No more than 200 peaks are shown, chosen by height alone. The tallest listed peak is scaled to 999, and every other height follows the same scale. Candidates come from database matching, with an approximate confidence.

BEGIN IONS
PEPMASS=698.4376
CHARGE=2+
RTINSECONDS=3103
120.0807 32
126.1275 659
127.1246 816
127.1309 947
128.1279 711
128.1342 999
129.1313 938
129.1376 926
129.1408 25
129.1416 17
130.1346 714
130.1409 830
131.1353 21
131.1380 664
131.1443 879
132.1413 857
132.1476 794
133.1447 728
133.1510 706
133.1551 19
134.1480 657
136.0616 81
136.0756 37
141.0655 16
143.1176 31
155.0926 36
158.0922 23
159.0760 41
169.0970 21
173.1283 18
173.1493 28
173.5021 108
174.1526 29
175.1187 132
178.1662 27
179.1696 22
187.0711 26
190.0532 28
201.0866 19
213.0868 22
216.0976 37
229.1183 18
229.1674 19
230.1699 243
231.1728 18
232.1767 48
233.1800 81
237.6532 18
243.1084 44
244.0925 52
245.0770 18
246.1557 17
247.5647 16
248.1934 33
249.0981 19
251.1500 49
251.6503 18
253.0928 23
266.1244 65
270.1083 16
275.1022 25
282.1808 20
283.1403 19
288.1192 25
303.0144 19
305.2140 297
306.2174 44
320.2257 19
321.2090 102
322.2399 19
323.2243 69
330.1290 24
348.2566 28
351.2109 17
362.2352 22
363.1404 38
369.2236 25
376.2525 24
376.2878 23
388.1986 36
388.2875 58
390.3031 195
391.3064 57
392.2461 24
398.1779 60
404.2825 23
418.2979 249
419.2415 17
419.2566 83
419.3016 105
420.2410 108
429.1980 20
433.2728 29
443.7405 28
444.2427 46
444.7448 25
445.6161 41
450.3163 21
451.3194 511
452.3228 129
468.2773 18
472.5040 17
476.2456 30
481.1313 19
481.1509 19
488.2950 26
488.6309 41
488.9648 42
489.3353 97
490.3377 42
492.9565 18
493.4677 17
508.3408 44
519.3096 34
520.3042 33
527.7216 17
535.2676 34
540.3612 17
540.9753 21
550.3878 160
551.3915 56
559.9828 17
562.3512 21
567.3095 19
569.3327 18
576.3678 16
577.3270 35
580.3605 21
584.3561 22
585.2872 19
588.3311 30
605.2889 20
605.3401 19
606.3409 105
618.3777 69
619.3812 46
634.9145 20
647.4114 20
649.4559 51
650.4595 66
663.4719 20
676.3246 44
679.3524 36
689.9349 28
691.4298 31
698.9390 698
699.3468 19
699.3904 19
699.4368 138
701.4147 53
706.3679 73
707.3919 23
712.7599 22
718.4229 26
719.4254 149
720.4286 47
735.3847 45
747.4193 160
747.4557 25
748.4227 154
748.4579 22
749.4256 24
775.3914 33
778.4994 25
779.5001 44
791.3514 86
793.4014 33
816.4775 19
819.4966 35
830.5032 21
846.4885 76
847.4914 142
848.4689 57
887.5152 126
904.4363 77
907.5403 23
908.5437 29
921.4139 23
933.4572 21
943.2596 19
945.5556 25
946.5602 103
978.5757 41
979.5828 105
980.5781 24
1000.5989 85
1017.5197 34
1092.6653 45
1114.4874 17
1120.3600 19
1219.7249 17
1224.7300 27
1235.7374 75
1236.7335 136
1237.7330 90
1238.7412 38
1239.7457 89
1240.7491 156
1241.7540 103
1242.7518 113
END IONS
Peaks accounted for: y1 +K[TMTpro] = 451.3194, y2 +V = 550.3878, y3 +V = 649.4559, y4 +E = 778.4994, y5 +E = 907.5403, y6 +A = 978.5757, b1 +[TMTpro]-I = 418.2979, b2 +A = 489.3353, b3 +E = 618.3777, b4 +E = 747.4193, b5 +V = 846.4885, b6 +V = 945.5556, a1 = 390.3031, a4 = 719.4254, int AEE = 330.1290, int AEEV = 429.1980, intact tag = 305.2140, reporter ion = 126.1275, reporter ion = 127.1246, reporter ion = 127.1309, reporter ion = 128.1279, reporter ion = 128.1342, reporter ion = 129.1313, reporter ion = 129.1376, reporter ion = 129.1408, reporter ion = 129.1416, reporter ion = 130.1346, reporter ion = 130.1409, reporter ion = 131.1353, reporter ion = 131.1380, reporter ion = 131.1443, reporter ion = 132.1413, reporter ion = 132.1476, reporter ion = 133.1447, reporter ion = 133.1510, reporter ion = 133.1551, reporter ion = 134.1480, intact tag M+1 = 306.2174, a1 M+1 = 391.3064, b1 M+1 = 419.3016, y1 M+1 = 452.3228, b2 M+1 = 490.3377, y2 M+1 = 551.3915, b3 M+1 = 619.3812, a4 M+1 = 720.4286, b4 M+1 = 748.4227, b4 M+2 = 749.4256
Sequence: [TMTpro]-IAEEVVK[TMTpro] - highly likely
Modified residues: a TMTpro tag on the N-terminus and a TMTpro tag on K7; Monoisotopic mass: 1394.8630 Da; Error: -1.7 ppm; Intensity explained: 69%; Cleavages seen: 6 of 6; Organism: Rattus norvegicus

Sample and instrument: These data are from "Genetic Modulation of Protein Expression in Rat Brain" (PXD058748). Sample: Rattus norvegicus. Sample details: material: whole brain. The proteins were cleaved with trypsin. The spectra come from Orbitrap Fusion, and fragmentation was by HCD.